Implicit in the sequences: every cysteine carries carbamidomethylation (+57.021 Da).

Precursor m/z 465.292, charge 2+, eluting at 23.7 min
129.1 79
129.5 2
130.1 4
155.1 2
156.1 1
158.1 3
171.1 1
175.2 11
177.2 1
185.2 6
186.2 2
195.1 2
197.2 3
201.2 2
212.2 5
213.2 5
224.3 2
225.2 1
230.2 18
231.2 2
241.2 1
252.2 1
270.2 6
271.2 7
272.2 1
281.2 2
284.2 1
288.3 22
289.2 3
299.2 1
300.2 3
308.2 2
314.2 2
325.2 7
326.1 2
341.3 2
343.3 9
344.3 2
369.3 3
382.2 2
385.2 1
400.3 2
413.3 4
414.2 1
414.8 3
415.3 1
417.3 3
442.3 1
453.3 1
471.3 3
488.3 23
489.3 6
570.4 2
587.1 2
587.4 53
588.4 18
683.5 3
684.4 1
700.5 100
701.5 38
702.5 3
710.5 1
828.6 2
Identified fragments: 700.5: y6 | 587.4: y5 | 701.5: y6 13C | 488.3: y4 | 288.3: y2 | 230.2: b2 | 588.4: y5 13C | 175.2: y1 | 343.3: b3 | 271.2: y2-NH3 | 325.2: b3-H2O | 489.3: y4 13C | 270.2: y2-H2O | 212.2: b2-H2O | 417.3: y3 | 471.3: y4-NH3 | 683.5: y6-NH3 | 414.8: y7 2+ | 158.1: y1-NH3 | 684.4: y6-NH3 13C
Assignment: TKLVAELR
Match confidence: secure
Alternatives: nothing close
Modified residues: none
Elemental formula: C41H76N12O12
Calculated mass: 928.5706 Da
Intensity explained: 67%
Backbone bonds with an ion: 7 of 7
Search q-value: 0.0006
Neutral mass: 928.569 Da
Residues the ladder does not order: none

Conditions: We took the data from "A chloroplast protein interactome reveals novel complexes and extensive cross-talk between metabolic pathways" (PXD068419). The sample was sourced from Chlamydomonas reinhardtii. The sample: material: cells; genotype: expressing Venus-3xFLAG-tagged chloroplast protein; treatment: anti-FLAG affinity purification; medium: TP medium, air bubbling, 150 umol photons m-2 s-1 light; extract: FLAG pull-down eluate, in-gel tryptic digest. Digestion protease: trypsin. Measurements were performed with Orbitrap Fusion Lumos as the instrument. Low-resolution MS/MS; allow 0.5 m/z on fragment masses.